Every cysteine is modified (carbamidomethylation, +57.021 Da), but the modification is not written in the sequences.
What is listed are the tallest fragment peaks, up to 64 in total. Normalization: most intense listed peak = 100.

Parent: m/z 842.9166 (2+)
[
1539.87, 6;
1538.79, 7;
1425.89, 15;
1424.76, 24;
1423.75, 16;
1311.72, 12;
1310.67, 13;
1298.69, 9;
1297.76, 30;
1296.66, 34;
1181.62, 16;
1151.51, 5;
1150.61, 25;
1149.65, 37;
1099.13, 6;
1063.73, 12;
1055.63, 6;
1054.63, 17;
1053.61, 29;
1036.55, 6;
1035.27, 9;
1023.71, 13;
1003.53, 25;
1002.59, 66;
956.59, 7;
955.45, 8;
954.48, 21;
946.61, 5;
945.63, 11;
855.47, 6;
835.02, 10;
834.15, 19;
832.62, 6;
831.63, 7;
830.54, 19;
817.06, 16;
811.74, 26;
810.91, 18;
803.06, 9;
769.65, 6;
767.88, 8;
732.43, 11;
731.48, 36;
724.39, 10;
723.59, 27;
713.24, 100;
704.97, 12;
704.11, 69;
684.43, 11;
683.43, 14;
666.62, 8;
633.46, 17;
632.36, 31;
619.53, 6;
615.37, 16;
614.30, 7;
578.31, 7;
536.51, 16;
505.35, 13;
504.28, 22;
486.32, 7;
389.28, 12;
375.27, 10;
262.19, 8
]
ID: FIQM[Oxidation]FGDVVQEIDK
Reliability: 99%
Modified residues: oxidation on M4; Chemical formula: C76H117N17O24S; Calculated mass: 1683.8178 Da; Precursor error: +0.5 ppm; Intensity explained: 77%; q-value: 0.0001; Observed mass: 1683.819 Da; Order not shown by the fragments: none
Assigned peaks: {"y2": 262.19, "y3": 375.27, "y4": 504.28, "y5": 632.36, "y6": 731.48, "y7": 830.54, "y8": 945.63, "y9": 1002.59, "y10": 1149.65, "y11": 1296.66, "y12": 1424.76, "y12++": 713.24, "y13++": 769.65, "b3": 389.28, "b4": 536.51, "b5": 683.43, "b7": 855.47, "b8": 954.48, "b9": 1053.61, "b10": 1181.62, "b11": 1310.67, "b12": 1423.75, "b13": 1538.79, "y4-H2O": 486.32, "y5-H2O": 614.30, "y5-NH3": 615.37, "y12-H2O++": 704.11, "b9-NH3": 1036.55, "p-H2O++": 834.15, "y5 isotope": 633.46, "y6 isotope": 732.43, "y7 isotope": 831.63, "y8 isotope": 946.61, "b8 isotope": 955.45, "y9 isotope": 1003.53, "b9 isotope": 1054.63, "y10 isotope": 1150.61, "y11 isotope": 1297.76, "b11 isotope": 1311.72, "y12 isotope": 1425.89, "b13 isotope": 1539.87}

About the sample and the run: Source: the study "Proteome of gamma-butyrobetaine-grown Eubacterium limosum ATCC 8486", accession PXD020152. Source organism: Eubacterium limosum. Sample conditions: strain: ATCC 8486; genome: CP019962.1; material: cells; treatment: gamma-butyrobetaine as growth substrate; dose: 50 mM; medium: defined anaerobic low salt medium. Proteins were proteolysed with trypsin. Spectrometer: Orbitrap Fusion. Low-resolution MS/MS; allow 0.5 m/z on fragment masses.